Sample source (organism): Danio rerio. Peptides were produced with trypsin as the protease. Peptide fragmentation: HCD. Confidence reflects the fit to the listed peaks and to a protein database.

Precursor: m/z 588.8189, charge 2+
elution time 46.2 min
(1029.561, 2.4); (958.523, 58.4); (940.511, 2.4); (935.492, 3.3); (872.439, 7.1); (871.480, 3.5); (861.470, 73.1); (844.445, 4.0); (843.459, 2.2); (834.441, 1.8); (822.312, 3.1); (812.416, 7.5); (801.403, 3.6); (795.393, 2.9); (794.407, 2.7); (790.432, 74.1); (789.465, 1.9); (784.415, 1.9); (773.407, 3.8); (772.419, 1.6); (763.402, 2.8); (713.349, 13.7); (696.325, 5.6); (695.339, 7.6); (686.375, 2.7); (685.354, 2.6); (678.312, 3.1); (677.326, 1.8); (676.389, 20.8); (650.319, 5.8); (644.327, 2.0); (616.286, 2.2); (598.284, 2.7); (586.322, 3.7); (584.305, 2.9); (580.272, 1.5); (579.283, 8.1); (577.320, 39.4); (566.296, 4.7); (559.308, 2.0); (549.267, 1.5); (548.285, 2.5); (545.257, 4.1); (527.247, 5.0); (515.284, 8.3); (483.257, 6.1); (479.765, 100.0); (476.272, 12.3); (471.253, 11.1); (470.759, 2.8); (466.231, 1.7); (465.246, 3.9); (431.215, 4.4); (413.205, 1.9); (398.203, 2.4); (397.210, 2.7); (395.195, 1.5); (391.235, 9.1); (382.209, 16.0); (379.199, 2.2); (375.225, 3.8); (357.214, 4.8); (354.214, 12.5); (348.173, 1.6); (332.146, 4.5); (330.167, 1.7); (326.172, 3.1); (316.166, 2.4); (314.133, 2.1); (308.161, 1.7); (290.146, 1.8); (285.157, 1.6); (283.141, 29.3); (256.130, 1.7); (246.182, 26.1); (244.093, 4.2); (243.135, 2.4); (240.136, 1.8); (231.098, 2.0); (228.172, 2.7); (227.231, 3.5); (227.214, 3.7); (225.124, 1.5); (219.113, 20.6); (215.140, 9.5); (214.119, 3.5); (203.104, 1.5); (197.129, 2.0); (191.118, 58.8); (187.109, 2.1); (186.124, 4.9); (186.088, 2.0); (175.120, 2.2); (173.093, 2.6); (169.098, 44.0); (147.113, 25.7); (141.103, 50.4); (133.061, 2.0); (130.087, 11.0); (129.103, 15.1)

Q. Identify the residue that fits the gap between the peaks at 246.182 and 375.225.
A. A residue mass of 129.043, that of glutamate (E), matches the observed gap of 129.043.

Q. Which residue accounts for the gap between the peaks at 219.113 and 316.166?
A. The gap equals 97.053 and corresponds to proline (P), which has a residue mass of 97.053.

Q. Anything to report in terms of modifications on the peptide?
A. No, there is none to report.

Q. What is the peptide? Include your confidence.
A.
1. FAPANVTTEVK, firm, 99%

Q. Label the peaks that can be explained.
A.
ion	m/z
y1-18	129.10
y1-17	130.09
internal AP-28	141.10
y1	147.11
internal AP	169.10
internal AN	186.09
internal NV-28	186.12
a2	191.12
internal TT	203.10
internal NV	214.12
b2	219.11
y2-18	228.17
internal TE	231.10
internal APA	240.14
y2	246.18
internal PAN	283.14
internal ANV	285.16
internal TTE-18	314.13
b3	316.17
internal TEV	330.17
internal TTE	332.15
y3-18	357.21
y3	375.23
internal PANV	382.21
internal VTTE	431.22
y9-18^2	470.76
y9-17^2	471.25
y4	476.27
y9^2	479.77
internal PANVT	483.26
y10^2	515.28
y5-18	559.31
y5	577.32
internal PANVTT	584.31
y6	676.39
y7-18	772.42
y7-17	773.41
y7	790.43
y8-18	843.46
y8-17	844.45
y8	861.47
y9-18	940.51
y9	958.52
y10	1029.56